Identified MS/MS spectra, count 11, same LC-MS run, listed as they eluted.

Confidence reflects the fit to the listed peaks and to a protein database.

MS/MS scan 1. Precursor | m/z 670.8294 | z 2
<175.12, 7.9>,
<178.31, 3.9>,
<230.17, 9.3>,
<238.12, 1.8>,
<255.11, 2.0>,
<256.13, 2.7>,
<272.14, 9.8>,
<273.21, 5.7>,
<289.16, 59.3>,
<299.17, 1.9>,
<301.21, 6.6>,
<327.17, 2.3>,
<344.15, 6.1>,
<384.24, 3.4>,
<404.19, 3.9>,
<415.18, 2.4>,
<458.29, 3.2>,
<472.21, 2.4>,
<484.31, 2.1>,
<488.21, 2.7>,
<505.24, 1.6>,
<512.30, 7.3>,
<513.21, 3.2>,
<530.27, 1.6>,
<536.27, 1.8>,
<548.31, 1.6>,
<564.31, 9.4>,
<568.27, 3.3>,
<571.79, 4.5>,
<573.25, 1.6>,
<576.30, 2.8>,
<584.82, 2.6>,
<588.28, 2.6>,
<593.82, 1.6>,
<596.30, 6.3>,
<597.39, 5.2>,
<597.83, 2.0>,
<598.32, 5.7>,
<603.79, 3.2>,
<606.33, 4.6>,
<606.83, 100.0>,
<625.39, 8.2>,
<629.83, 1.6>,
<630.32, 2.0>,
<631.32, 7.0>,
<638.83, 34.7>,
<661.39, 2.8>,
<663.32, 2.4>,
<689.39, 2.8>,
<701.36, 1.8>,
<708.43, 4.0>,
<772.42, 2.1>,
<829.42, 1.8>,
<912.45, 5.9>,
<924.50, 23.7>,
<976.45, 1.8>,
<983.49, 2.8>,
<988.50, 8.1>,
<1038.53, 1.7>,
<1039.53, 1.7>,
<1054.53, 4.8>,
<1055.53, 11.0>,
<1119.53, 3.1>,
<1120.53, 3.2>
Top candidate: [+229.1629]-AM[+15.9949]QLM[+15.9949]TDNR (99%)
Assigned peaks:
175.12 y1
289.16 y2
404.19 y3
505.24 y4
301.21 b1
576.30 b3
689.39 b4
272.14 y2-NH3
488.21 y4-NH3
588.28 y5-CH4SO
701.36 y6-CH4SO
829.42 y7-CH4SO
976.45 y8-CH4SO
384.24 b2-CH4SO
512.30 b3-CH4SO
625.39 b4-CH4SO
772.42 b5-CH4SO
988.50 b7-CH4SO
273.21 a1
548.31 a3
661.39 a4
638.83 prec-CH4SO(2+)
230.17 cleaved tag

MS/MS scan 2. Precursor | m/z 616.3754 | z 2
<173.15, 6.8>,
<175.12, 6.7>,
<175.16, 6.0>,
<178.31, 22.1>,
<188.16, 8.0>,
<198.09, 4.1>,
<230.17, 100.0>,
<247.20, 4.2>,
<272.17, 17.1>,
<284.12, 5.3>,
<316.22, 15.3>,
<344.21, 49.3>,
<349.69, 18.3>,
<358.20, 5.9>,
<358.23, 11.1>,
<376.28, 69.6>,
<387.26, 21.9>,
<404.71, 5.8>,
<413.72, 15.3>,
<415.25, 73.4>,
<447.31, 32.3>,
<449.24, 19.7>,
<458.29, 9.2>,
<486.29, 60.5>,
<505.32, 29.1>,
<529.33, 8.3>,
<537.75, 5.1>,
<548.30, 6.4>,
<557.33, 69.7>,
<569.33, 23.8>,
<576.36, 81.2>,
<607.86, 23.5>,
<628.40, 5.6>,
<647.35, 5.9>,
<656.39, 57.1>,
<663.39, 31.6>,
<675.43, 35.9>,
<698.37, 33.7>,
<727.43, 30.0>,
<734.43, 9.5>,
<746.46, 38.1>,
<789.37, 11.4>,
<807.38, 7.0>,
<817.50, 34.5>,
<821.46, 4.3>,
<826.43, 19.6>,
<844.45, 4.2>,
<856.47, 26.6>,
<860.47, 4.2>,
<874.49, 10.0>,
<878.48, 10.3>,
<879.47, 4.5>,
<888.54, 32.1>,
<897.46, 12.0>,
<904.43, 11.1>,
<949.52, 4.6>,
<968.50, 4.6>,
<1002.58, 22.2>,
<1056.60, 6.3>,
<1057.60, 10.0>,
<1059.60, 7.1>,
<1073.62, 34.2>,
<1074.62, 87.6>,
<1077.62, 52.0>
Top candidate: [+229.1629]-NAAAVAEK[+229.1629] (99%)
Assigned peaks:
376.28 y1
505.32 y2
576.36 y3
675.43 y4
746.46 y5
817.50 y6
888.54 y7
344.21 b1
415.25 b2
486.29 b3
557.33 b4
656.39 b5
727.43 b6
856.47 b7
316.22 a1
387.26 a2
458.29 a3
529.33 a4
628.40 a5
607.86 prec-NH3(2+)
230.17 cleaved tag
Probably co-isolated: [+229.1629]-QGPGEQAAGSASEAK[+229.1629], charge 3, m/z 616.00; its peaks: y2 447.31, b4 569.33, y4 663.39, b5 698.37, y5 734.43, y6 821.46, b6 826.43, y7 878.48, b7 897.46, y8 949.52, b8 968.50

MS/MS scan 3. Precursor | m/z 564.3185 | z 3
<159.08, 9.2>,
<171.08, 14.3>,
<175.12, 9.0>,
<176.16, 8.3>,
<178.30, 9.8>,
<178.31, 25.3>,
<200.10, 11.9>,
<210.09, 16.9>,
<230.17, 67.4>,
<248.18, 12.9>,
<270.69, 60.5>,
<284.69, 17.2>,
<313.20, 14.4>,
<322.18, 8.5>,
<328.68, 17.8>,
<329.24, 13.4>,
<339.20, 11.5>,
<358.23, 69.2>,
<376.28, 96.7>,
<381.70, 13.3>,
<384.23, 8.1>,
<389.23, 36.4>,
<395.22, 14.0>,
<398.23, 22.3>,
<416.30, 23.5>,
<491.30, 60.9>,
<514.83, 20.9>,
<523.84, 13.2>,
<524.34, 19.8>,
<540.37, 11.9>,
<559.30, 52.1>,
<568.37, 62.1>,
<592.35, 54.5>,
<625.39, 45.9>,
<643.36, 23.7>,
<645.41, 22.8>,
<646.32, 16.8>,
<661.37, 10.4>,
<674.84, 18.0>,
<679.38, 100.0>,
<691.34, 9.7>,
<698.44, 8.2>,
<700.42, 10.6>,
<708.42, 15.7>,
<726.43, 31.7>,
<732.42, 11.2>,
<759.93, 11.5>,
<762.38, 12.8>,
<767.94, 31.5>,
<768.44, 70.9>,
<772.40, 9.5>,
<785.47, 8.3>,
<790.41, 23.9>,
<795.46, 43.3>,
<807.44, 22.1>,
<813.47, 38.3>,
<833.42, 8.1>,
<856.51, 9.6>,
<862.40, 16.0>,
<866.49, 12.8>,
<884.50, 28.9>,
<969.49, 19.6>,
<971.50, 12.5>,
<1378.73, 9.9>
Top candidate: [+229.1629]-QPIGTSAQSTDK[+229.1629] (99%)
Assigned peaks:
376.28 y1
491.30 y2
592.35 y3
679.38 y4
807.44 y5
358.23 b1
568.37 b3
625.39 b4
726.43 b5
813.47 b6
884.50 b7
661.37 y4-H2O
790.41 y5-NH3
395.22 y5-H2O(2+)
708.42 b5-H2O
795.46 b6-H2O
866.49 b7-H2O
540.37 a3
698.44 a5
785.47 a6
856.51 a7
159.08 int GT
200.10 int AQ
230.17 cleaved tag

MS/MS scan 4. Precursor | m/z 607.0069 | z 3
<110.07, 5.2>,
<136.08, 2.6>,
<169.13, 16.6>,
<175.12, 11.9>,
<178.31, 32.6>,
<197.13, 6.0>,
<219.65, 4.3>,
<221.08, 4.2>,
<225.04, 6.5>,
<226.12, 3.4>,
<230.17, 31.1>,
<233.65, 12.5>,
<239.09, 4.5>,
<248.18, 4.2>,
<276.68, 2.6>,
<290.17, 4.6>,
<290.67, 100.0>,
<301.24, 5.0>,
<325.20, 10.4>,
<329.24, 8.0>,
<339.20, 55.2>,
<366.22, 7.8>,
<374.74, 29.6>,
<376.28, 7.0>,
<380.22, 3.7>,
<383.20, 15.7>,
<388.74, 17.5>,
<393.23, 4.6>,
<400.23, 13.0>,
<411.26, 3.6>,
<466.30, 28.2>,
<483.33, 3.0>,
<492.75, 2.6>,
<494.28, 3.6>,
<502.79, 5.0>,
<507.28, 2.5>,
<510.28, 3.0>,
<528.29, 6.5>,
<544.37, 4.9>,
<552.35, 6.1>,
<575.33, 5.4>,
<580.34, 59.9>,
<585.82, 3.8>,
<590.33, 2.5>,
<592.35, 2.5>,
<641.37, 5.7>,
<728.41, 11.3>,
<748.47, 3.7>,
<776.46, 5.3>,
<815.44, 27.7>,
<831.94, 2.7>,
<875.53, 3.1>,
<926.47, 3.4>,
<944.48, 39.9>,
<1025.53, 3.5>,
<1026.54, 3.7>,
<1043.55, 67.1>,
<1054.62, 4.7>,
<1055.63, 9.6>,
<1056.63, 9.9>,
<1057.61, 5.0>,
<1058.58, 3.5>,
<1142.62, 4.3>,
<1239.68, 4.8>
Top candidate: [+229.1629]-VHNPVVESSIQPQR (99%)
Assigned peaks:
175.12 y1
400.23 y3
528.29 y4
641.37 y5
728.41 y6
815.44 y7
944.48 y8
1043.55 y9
1142.62 y10
1239.68 y11
329.24 b1
466.30 b2
233.65 b2(2+)
580.34 b3
290.67 b3(2+)
339.20 b4(2+)
776.46 b5
388.74 b5(2+)
875.53 b6
502.79 b7(2+)
383.20 y3-NH3
510.28 y4-H2O
926.47 y8-H2O
1025.53 y9-H2O
380.22 b5-NH3(2+)
494.28 b7-NH3(2+)
301.24 a1
552.35 a3
748.47 a5
169.13 int PV-CO
197.13 int PV
226.12 int QP
110.07 imm H
230.17 cleaved tag
1026.54 y9-H2O isotope

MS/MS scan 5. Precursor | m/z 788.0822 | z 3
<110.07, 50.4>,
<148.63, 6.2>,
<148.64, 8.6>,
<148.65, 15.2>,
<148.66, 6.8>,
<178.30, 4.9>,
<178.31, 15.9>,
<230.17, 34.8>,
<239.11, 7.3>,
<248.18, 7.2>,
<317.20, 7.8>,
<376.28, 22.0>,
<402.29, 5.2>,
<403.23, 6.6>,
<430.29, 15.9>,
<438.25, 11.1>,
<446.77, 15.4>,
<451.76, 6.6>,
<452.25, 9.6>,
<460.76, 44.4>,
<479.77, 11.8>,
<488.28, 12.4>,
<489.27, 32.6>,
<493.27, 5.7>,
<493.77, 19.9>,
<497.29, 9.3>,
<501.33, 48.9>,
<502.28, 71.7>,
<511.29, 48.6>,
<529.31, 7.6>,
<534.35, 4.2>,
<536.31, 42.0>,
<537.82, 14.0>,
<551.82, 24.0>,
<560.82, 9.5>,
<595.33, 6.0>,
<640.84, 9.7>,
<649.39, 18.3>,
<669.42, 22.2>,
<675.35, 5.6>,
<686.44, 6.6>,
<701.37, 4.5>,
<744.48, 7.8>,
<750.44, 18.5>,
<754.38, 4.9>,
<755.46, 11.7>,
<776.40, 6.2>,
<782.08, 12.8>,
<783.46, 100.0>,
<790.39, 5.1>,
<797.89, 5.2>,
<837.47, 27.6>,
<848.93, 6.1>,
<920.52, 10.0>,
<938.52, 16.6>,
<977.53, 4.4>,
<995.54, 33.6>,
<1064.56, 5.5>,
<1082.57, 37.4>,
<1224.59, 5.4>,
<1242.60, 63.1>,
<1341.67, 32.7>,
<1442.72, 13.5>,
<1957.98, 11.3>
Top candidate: [+229.1629]-SIAPANHTVC[+57.0215]SGTSTLC[+57.0215]K[+229.1629] (99%)
Assigned peaks:
376.28 y1
536.31 y2
649.39 y3
750.44 y4
837.47 y5
938.52 y6
995.54 y7
1082.57 y8
1242.60 y9
1341.67 y10
1442.72 y11
790.39 y12(2+)
317.20 b1
430.29 b2
501.33 b3
669.42 b5
783.46 b6
920.52 b7
460.76 b7(2+)
511.29 b8(2+)
560.82 b9(2+)
640.84 b10(2+)
977.53 y7-H2O
489.27 y7-H2O(2+)
1064.56 y8-H2O
1224.59 y9-H2O
451.76 b7-H2O(2+)
452.25 b7-NH3(2+)
502.28 b8-H2O(2+)
551.82 b9-H2O(2+)
675.35 b11-H2O(2+)
754.38 b13-H2O(2+)
797.89 b14-H2O(2+)
402.29 a2
755.46 a6
782.08 prec-H2O(3+)
239.11 int HT
110.07 imm H
230.17 cleaved tag

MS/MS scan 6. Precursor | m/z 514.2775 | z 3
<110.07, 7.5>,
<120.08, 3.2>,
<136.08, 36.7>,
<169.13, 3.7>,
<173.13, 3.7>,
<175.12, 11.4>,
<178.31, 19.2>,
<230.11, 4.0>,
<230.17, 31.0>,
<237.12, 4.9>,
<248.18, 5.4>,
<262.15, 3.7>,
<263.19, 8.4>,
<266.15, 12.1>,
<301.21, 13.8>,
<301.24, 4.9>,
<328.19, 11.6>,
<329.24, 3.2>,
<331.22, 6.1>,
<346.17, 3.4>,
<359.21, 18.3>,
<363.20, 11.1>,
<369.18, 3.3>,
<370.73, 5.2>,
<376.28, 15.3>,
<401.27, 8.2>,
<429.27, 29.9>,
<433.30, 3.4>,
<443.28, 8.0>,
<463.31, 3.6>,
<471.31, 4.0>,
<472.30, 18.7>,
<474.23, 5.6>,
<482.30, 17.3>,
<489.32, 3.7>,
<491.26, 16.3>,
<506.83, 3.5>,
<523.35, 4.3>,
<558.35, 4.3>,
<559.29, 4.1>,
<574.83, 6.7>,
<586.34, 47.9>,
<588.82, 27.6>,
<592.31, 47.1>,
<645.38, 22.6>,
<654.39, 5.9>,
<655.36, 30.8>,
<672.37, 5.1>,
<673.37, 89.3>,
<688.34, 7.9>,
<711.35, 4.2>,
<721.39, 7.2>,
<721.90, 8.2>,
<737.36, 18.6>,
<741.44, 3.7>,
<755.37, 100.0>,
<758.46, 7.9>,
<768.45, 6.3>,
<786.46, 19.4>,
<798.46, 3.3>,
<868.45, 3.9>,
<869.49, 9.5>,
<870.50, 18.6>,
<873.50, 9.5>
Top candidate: [+229.1629]-ELNSIYTQTSR (99%)
Assigned peaks:
175.12 y1
262.15 y2
363.20 y3
491.26 y4
592.31 y5
755.37 y6
868.45 y7
359.21 b1
472.30 b2
586.34 b3
673.37 b4
786.46 b5
346.17 y3-NH3
474.23 y4-NH3
237.12 y4-H2O(2+)
737.36 y6-H2O
369.18 y6-H2O(2+)
655.36 b4-H2O
768.45 b5-H2O
331.22 a1
558.35 a3
645.38 a4
758.46 a5
230.11 int TQ
136.08 imm Y
230.17 cleaved tag

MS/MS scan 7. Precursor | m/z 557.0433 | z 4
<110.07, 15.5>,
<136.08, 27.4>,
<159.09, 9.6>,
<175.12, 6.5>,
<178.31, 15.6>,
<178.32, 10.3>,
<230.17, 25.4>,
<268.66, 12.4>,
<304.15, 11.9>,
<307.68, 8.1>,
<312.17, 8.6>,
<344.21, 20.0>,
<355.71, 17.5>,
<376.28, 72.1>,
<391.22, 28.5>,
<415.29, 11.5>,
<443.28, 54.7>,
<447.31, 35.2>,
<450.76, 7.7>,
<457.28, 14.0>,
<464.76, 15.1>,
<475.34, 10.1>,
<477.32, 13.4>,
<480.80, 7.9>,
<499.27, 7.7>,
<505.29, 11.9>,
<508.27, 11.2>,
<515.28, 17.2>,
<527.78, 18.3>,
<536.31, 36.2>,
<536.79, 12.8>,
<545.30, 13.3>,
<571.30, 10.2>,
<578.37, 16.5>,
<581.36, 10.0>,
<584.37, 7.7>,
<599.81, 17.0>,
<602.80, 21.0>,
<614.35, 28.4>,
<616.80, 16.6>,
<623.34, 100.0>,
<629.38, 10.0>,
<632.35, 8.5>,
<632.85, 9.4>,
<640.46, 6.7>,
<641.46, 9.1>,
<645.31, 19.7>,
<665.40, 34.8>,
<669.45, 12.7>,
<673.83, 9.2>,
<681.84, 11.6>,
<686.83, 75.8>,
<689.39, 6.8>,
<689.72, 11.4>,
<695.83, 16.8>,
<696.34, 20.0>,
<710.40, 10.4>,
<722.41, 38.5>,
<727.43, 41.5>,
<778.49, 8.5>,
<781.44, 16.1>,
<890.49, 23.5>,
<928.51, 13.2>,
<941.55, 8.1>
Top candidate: [+229.1629]-TLHEAFSGC[+57.0215]GTIVSC[+57.0215]K[+229.1629] (99%)
Assigned peaks:
376.28 y1
536.31 y2
268.66 y2(2+)
623.34 y3
312.17 y3(2+)
722.41 y4
581.36 b3
710.40 b4
355.71 b4(2+)
781.44 b5
391.22 b5(2+)
928.51 b6
464.76 b6(2+)
508.27 b7(2+)
536.79 b8(2+)
616.80 b9(2+)
645.31 b10(2+)
695.83 b11(2+)
499.27 b7-H2O(2+)
527.78 b8-H2O(2+)
686.83 b11-H2O(2+)
110.07 imm H
230.17 cleaved tag
696.34 b11(2+) isotope
Probably co-isolated: [+229.1629]-GNNVLYISTTK[+229.1629], charge 3, m/z 556.66; its peaks: y2 477.32, b3 515.28, y3 578.37, b4 614.35, y4 665.40, b5 727.43, y5 778.49, b6 890.49, y6 941.55

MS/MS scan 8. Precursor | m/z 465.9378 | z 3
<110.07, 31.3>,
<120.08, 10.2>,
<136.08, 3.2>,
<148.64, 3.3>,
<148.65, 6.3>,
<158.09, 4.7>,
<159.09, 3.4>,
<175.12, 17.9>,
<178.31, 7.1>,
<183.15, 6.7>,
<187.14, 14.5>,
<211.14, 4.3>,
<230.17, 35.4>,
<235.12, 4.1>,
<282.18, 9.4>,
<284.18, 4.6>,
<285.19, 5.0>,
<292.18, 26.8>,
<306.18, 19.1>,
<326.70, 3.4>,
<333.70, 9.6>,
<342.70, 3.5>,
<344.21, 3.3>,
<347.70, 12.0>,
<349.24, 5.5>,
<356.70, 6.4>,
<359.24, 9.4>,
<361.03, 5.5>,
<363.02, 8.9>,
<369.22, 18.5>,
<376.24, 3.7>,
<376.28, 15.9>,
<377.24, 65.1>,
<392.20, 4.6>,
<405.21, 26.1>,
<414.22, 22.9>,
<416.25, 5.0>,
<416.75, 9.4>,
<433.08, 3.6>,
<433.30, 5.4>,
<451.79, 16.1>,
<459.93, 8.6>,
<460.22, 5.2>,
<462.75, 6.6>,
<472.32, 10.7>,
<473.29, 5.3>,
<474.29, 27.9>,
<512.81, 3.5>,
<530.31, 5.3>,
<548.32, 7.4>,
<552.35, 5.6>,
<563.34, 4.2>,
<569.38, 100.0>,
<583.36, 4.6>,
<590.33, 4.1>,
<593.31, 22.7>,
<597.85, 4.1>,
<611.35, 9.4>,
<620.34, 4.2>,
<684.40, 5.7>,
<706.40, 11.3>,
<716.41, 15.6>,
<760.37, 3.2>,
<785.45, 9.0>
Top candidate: [+229.1629]-FPHTDPLALR (99%)
Assigned peaks:
175.12 y1
359.24 y3
472.32 y4
569.38 y5
285.19 y5(2+)
684.40 y6
342.70 y6(2+)
785.45 y7
377.24 b1
474.29 b2
611.35 b3
306.18 b3(2+)
356.70 b4(2+)
414.22 b5(2+)
158.09 y1-NH3
552.35 y5-NH3
333.70 y6-H2O(2+)
347.70 b4-H2O(2+)
405.21 b5-H2O(2+)
349.24 a1
583.36 a3
459.93 prec-H2O(3+)
183.15 int PL-CO
211.14 int PL
235.12 int PH
282.18 int PLA
110.07 imm H
120.08 imm F
230.17 cleaved tag

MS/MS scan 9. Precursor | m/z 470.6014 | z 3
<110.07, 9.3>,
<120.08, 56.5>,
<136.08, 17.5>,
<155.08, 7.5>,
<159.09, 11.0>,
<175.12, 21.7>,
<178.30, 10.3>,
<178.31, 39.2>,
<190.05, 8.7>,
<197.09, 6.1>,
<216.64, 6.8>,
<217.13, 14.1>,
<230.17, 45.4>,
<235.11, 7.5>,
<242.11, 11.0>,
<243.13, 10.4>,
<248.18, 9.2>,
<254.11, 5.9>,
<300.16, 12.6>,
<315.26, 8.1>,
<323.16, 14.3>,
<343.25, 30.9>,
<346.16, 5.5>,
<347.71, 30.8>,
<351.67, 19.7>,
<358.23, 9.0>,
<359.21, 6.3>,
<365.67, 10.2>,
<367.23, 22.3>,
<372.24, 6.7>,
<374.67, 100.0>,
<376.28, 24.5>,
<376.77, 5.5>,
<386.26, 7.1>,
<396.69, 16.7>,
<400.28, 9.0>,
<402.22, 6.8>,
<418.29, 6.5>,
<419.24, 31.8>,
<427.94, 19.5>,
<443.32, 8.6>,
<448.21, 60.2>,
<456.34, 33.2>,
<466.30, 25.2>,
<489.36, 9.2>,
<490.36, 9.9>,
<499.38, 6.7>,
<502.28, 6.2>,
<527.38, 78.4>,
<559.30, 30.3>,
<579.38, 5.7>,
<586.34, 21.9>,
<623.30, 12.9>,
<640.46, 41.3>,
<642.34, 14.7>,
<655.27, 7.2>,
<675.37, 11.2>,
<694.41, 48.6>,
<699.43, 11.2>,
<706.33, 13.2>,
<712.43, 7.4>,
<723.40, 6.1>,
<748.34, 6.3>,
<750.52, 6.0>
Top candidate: [+229.1629]-LLALM[+15.9949]GM[+15.9949]PFR (99%)
Assigned peaks:
175.12 y1
419.24 y3
623.30 y5
343.25 b1
456.34 b2
527.38 b3
640.46 b4
402.22 y3-NH3
502.28 y4-CH4SO
559.30 y5-CH4SO
706.33 y6-CH4SO
315.26 a1
499.38 a3
120.08 imm F
230.17 cleaved tag

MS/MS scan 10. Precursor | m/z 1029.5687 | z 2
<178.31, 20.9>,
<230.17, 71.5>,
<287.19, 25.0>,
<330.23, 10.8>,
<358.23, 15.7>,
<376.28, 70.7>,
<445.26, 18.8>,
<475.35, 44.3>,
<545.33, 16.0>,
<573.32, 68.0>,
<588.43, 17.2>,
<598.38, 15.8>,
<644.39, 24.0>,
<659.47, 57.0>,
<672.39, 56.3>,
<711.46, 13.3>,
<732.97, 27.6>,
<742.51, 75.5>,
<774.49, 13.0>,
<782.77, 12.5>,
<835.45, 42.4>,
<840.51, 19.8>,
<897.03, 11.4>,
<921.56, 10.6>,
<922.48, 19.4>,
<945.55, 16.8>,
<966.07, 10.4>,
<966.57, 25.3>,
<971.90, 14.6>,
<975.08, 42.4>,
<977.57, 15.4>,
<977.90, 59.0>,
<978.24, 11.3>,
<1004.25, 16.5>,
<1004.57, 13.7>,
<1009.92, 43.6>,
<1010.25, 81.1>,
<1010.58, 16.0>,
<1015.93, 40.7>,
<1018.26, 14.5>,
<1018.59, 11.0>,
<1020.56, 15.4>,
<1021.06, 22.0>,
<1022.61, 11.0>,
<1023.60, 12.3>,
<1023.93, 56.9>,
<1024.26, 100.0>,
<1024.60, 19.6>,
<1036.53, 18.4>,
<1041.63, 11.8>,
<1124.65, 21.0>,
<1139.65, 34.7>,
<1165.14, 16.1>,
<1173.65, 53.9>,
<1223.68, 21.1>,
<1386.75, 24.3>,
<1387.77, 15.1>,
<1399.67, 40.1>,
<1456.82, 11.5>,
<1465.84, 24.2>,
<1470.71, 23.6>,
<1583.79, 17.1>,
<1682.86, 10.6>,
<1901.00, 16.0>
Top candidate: [+229.1629]-GASQVYSNTFDAIVK[+229.1629] (99%)
Assigned peaks:
376.28 y1
475.35 y2
588.43 y3
659.47 y4
774.49 y5
921.56 y6
1022.61 y7
1223.68 y9
1386.75 y10
287.19 b1
358.23 b2
445.26 b3
573.32 b4
672.39 b5
835.45 b6
922.48 b7
1036.53 b8
1399.67 b11
1470.71 b12
1583.79 b13
1682.86 b14
330.23 a2
545.33 a4
644.39 a5
1020.56 prec-H2O(2+)
1021.06 prec-NH3(2+)
230.17 cleaved tag

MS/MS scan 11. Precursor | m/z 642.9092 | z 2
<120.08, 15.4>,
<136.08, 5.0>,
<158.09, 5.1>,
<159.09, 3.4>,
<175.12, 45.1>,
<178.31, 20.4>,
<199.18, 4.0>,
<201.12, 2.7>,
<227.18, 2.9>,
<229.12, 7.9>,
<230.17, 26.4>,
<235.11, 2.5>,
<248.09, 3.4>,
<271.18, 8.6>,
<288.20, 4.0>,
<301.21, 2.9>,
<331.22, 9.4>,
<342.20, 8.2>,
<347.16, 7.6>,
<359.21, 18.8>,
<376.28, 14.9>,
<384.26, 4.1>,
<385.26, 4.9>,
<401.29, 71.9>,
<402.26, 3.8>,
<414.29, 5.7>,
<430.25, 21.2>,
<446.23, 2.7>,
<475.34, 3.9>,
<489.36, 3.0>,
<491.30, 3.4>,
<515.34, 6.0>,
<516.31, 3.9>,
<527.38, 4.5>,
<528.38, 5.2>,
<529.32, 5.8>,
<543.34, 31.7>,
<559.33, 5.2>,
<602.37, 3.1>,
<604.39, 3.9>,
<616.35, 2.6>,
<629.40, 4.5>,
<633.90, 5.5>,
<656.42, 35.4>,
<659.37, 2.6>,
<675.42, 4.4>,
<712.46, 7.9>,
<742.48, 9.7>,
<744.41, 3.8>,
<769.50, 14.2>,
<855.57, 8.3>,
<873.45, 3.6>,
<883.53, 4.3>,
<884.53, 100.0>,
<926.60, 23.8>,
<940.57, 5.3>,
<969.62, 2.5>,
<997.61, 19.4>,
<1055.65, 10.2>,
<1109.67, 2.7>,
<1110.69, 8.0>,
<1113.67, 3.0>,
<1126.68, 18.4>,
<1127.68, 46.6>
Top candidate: [+229.1629]-EAILLDLLR (99%)
Assigned peaks:
175.12 y1
288.20 y2
401.29 y3
516.31 y4
629.40 y5
742.48 y6
855.57 y7
926.60 y8
359.21 b1
430.25 b2
543.34 b3
656.42 b4
769.50 b5
884.53 b6
997.61 b7
158.09 y1-NH3
271.18 y2-NH3
384.26 y3-NH3
331.22 a1
402.26 a2
515.34 a3
969.62 a7
633.90 prec-H2O(2+)
199.18 int IL-CO
201.12 int LD-CO
227.18 int IL
229.12 int LD
342.20 int LLD
230.17 cleaved tag

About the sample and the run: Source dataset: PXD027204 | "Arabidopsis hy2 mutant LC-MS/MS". Sampled organism(s): Arabidopsis thaliana. The study asks how the phytochromobilin synthase gene HY2 takes part in the salt stress response of Arabidopsis. Seedlings of wild type (Col-4) and the hy2 mutant were treated with 200 mM NaCl or water (mock) for 5 h. Proteins were compared by TMT6-labelled quantitative proteomics with peptide pre-fractionation. Enzymatic digestion was performed using trypsin. Peptides were fragmented with HCD and the spectra were recorded on Orbitrap Fusion Lumos.